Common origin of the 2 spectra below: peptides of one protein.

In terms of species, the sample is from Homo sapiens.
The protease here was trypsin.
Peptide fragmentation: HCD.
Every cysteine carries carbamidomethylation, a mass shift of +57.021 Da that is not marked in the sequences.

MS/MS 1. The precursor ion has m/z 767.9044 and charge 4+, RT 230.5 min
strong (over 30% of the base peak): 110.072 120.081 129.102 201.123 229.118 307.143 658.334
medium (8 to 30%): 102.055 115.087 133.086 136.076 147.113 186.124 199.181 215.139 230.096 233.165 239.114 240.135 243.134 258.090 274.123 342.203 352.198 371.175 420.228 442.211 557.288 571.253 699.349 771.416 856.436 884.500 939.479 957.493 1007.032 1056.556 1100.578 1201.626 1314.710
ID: DLLEEGKATVPCLAEKLTSELITHICK, 0.99
Fragment assignments: 102.055 [immonium E], 110.072 [immonium H], 129.102 [y1-H2O], 147.113 [y1], 186.124 [int GK], 201.123 [a2], 215.139 [int LT], 229.118 [b2], 230.096 [int PC-CO], 239.114 [int TH], 243.134 [int LE], 258.090 [int PC], 274.123 [int CL], 307.143 [y2], 342.203 [b3], 352.198 [int ITH], 371.175 [int PCL], 420.228 [y3], 442.211 [int PCLA], 557.288 [y4], 571.253 [int PCLAE], 658.334 [y5], 699.349 [int PCLAEK], 771.416 [y6], 856.436 [b8], 884.500 [y7], 939.479 [b9-H2O], 957.493 [b9], 1007.032 [y17²⁺], 1056.556 [b10], 1100.578 [y9], 1201.626 [y10], 1314.710 [y11]

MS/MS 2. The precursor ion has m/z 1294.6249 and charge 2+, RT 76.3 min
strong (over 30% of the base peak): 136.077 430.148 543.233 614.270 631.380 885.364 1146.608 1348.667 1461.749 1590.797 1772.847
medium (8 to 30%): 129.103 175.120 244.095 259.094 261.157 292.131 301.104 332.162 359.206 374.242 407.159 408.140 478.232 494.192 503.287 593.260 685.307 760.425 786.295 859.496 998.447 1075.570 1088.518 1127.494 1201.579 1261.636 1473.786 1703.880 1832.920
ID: VSYQDYEIEISDASEVEKEINK, 0.99
Fragment assignments: 129.103 [y1-H2O], 136.077 [immonium Y], 244.095 [int QD], 261.157 [y2], 292.131 [int YQ], 332.162 [b3-H2O], 374.242 [y3], 407.159 [int YQD], 408.140 [int DYE], 478.232 [b4], 494.192 [int SYQD], 503.287 [y4], 593.260 [b5], 631.380 [y5], 760.425 [y6], 859.496 [y7], 885.364 [b7], 998.447 [b8], 1075.570 [y9], 1127.494 [b9], 1146.608 [y10], 1201.579 [y20²⁺], 1261.636 [y11], 1348.667 [y12], 1461.749 [y13], 1590.797 [y14], 1703.880 [y15], 1832.920 [y16]

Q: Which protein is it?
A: Interferon-induced GTP-binding protein Mx1 (MX1, P20591).

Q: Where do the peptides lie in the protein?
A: VSYQDYEIEISDASEVEKEINK (124-145), DLLEEGKATVPCLAEKLTSELITHICK (311-337).

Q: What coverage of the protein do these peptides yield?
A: Out of 662 residues, 49; that is 7%.